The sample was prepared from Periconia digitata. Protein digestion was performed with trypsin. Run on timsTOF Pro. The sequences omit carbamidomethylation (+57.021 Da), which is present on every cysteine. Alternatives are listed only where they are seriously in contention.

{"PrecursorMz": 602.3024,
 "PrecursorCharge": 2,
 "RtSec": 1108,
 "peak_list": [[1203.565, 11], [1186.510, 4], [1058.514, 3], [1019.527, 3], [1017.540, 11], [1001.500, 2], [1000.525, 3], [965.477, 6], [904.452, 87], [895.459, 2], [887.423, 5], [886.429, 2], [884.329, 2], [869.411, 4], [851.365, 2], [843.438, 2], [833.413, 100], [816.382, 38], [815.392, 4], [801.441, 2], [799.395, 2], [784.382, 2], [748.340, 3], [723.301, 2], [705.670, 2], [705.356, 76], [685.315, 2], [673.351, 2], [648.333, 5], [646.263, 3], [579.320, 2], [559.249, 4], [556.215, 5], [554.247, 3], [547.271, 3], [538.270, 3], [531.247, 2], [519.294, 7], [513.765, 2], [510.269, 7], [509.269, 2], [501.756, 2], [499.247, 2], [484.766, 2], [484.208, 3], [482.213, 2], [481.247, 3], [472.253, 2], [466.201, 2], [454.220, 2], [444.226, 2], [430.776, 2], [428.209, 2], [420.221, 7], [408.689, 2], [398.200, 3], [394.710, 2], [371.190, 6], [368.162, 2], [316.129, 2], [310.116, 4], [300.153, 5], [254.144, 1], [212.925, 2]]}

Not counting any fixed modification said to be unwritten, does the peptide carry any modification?
No, there is none to report.

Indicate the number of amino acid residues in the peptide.
Residues: 11.

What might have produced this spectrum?
GELAQGEVCLK
Assignment confidence: high, 99%

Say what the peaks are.
300.153 b3 | 371.190 b4 | 420.221 y3 | 499.247 b5 | 509.269 y9++ | 519.294 y4 | 648.333 y5 | 685.315 b7 | 705.356 y6 | 784.382 b8 | 815.392 y7-H2O | 816.382 y7-NH3 | 833.413 y7 | 886.429 y8-H2O | 887.423 y8-NH3 | 904.452 y8 | 1017.540 y9

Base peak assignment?
The peak at m/z 833.413 comes from y7, that is, the last 7 residues (QGEVCLK), charge 1+.

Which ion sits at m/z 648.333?
m/z 648.333 = y5; the last 5 residues (EVCLK), charge 1+.